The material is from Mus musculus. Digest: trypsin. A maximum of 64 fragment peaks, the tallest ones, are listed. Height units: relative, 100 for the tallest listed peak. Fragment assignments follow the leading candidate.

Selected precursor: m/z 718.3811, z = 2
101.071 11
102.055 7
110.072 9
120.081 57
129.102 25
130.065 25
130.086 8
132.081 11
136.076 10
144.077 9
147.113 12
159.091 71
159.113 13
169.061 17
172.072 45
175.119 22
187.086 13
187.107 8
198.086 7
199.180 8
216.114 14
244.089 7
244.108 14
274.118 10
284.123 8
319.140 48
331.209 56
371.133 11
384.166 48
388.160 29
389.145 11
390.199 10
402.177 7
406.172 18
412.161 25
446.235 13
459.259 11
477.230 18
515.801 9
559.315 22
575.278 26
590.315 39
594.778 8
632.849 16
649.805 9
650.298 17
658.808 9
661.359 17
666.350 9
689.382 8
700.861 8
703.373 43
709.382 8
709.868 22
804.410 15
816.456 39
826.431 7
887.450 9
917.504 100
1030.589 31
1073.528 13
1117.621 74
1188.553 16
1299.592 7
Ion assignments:
* 102.055 = imm E
* 120.081 = imm F
* 144.077 = a2
* 172.072 = b2
* 175.119 = y1
* 319.140 = b3
* 331.209 = y3
* 388.160 = b4-H2O
* 389.145 = b4-NH3
* 406.172 = b4
* 446.235 = y4
* 459.259 = y8²⁺
* 515.801 = y9²⁺
* 559.315 = y10²⁺
* 575.278 = y5
* 632.849 = y11²⁺
* 661.359 = y12²⁺
* 703.373 = y6
* 709.382 = p-H2O²⁺
* 709.868 = p-NH3²⁺
* 816.456 = y7
* 917.504 = y8
* 1030.589 = y9
* 1117.621 = y10
Sequence: NGFSITLKEDGVR
ID confidence: 99%
Mods: none; Elemental formula: C62H102N18O21; Mass error: +0.7 ppm; Bond coverage: 11 of 12; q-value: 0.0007; Protein's organism: Mus musculus